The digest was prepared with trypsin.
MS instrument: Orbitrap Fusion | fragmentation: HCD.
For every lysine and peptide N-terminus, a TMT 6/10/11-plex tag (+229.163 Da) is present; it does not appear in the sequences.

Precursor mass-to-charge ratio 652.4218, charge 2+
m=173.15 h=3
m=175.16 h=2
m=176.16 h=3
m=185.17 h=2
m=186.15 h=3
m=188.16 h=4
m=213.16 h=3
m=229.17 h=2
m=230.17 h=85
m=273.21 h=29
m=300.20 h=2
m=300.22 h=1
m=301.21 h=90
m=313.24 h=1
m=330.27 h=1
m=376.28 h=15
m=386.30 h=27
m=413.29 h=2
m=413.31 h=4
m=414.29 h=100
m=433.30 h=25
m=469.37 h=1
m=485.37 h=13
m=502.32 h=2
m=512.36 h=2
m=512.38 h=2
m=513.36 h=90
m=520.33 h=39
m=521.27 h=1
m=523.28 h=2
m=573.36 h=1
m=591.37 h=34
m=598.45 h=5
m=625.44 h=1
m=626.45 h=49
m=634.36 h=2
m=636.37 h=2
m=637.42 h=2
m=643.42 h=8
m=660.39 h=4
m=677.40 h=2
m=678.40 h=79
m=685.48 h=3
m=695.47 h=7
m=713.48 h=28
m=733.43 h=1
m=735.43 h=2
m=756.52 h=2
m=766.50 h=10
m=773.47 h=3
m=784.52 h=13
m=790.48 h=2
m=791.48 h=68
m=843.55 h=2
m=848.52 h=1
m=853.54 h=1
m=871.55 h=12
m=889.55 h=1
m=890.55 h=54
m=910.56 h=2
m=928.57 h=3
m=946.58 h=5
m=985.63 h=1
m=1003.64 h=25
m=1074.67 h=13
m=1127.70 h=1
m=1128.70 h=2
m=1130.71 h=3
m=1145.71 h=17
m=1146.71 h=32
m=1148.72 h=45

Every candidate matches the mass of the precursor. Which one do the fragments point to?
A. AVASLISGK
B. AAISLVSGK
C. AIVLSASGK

AIVLSASGK, choice C.

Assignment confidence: confident
Peak assignments: {"185.17": "internal-IV-CO", "213.16": "internal-IV", "230.17": "cleaved tag", "273.21": "a1", "301.21": "b1", "376.28": "y1", "386.30": "a2", "414.29": "b2", "433.30": "y2", "485.37": "a3", "502.32": "y8++", "513.36": "b3", "520.33": "y3", "573.36": "y4-H2O", "591.37": "y4", "598.45": "a4", "626.45": "b4", "643.42": "precursor-H2O++", "660.39": "y5-H2O", "678.40": "y5", "685.48": "a5", "695.47": "b5-H2O", "713.48": "b5", "756.52": "a6", "766.50": "b6-H2O", "773.47": "y6-H2O", "784.52": "b6", "791.48": "y6", "843.55": "a7", "853.54": "b7-H2O", "871.55": "b7", "890.55": "y7", "910.56": "b8-H2O", "928.57": "b8", "985.63": "y8-H2O", "1003.64": "y8"}